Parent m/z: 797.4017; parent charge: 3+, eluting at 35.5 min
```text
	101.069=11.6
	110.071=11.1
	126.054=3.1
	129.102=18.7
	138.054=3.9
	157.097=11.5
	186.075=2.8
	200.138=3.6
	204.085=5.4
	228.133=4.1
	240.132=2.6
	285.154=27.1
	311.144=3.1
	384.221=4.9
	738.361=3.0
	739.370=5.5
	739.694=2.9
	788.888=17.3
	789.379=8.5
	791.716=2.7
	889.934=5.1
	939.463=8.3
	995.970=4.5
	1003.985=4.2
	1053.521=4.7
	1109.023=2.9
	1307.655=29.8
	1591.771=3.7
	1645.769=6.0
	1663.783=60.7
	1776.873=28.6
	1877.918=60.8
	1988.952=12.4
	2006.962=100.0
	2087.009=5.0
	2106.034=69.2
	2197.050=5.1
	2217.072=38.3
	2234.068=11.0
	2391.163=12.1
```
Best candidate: GVQVETISPGDGRTFPKRGQTC[+57.0215], 0.90
Molecular formula: C100H164N32O34S; Calculated monoisotopic mass: 2389.1808 Da; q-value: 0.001; Protein match: Peptidyl-prolyl cis-trans isomerase FKBP1A (FKBP1A, P62942); Residues: 2-23; Species: Homo sapiens; Observed mass: 2389.183 Da
What each peak is:
```text
	101.069=11.6 "imm Q"
	110.071=11.1 "?"
	126.054=3.1 "?"
	129.102=18.7 "a2"
	138.054=3.9 "?"
	157.097=11.5 "b2"
	186.075=2.8 "?"
	200.138=3.6 "internal VQ-28"
	204.085=5.4 "?"
	228.133=4.1 "internal VQ"
	240.132=2.6 "?"
	285.154=27.1 "b3"
	311.144=3.1 "y5(2+)"
	384.221=4.9 "b4"
	738.361=3.0 "?"
	739.370=5.5 "?"
	739.694=2.9 "?"
	788.888=17.3 "y14(2+)"
	789.379=8.5 "?"
	791.716=2.7 "precursor-17(3+)"
	889.934=5.1 "?"
	939.463=8.3 "y17(2+)"
	995.970=4.5 "?"
	1003.985=4.2 "y18(2+)"
	1053.521=4.7 "y19(2+)"
	1109.023=2.9 "y20-17(2+)"
	1307.655=29.8 "y11"
	1591.771=3.7 "?"
	1645.769=6.0 "y15-18"
	1663.783=60.7 "y15"
	1776.873=28.6 "y16"
	1877.918=60.8 "y17"
	1988.952=12.4 "y18-18"
	2006.962=100.0 "y18"
	2087.009=5.0 "?"
	2106.034=69.2 "y19"
	2197.050=5.1 "?"
	2217.072=38.3 "y20-17"
	2234.068=11.0 "y20"
	2391.163=12.1 "?"
```

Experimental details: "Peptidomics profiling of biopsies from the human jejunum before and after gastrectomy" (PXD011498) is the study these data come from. Sample: Homo sapiens. Sample conditions: material: jejunum biopsy tissue; extract: peptides, guanidine HCl homogenate, acetonitrile precipitation, HLB solid phase extraction, reduced and alkylated. Digestion: none; peptides measured without protease treatment. Measured on Q Exactive.